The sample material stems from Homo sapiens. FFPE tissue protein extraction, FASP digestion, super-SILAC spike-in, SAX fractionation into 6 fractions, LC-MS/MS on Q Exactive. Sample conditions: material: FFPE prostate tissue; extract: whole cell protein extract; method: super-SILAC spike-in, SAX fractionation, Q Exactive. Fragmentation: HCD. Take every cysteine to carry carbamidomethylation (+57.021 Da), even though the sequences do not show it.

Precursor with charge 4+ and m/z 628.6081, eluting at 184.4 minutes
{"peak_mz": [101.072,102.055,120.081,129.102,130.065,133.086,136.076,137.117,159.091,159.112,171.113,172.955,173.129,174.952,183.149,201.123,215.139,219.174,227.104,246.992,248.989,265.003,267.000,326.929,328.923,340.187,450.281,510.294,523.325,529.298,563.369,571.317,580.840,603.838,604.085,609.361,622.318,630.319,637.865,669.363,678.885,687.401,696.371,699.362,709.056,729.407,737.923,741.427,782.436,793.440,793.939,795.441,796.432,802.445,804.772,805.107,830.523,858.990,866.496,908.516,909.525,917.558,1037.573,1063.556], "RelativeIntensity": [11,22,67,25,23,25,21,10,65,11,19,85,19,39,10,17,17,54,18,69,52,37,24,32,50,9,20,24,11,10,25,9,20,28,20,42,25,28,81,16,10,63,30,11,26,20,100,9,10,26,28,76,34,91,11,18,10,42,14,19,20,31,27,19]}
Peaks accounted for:
mz,ion
102.055,immonium E
120.081,immonium F
129.102,y1-H2O
159.091,immonium W
171.113,int(LG)
173.129,int(TV-CO)
201.123,int(TV)
227.104,int(PE)
340.187,int(PEL)
450.281,y3
510.294,int(PELGL)
523.325,y9 2+
563.369,y4
580.840,y10 2+
603.838,y21 4+
604.085,y21 4+ isotope
609.361,b6
637.865,y11 2+
678.885,y12-NH3 2+
687.401,y12 2+
696.371,int(PELGLW)
729.407,y19 3+
737.923,y13 2+
793.440,y14-H2O 2+
793.939,y14-NH3 2+
795.441,b7
802.445,y14 2+
804.772,y21 3+
805.107,y21 3+ isotope
830.523,y7
858.990,y15 2+
908.516,b8
909.525,b8 isotope
917.558,y8
1037.573,b9
Call: VPELGLWLETVNDKSGPLIFRK [99%]
Elemental formula: C117H187N29O32 | Explained intensity: 60% | Cleavages seen: 14 of 21 | Protein: Transmembrane protein 87B (TMEM87B, Q96K49) | Location: 43-64 | Residues whose order the peaks leave open: P2-E3, L4-L6, G16-L18, F20-K22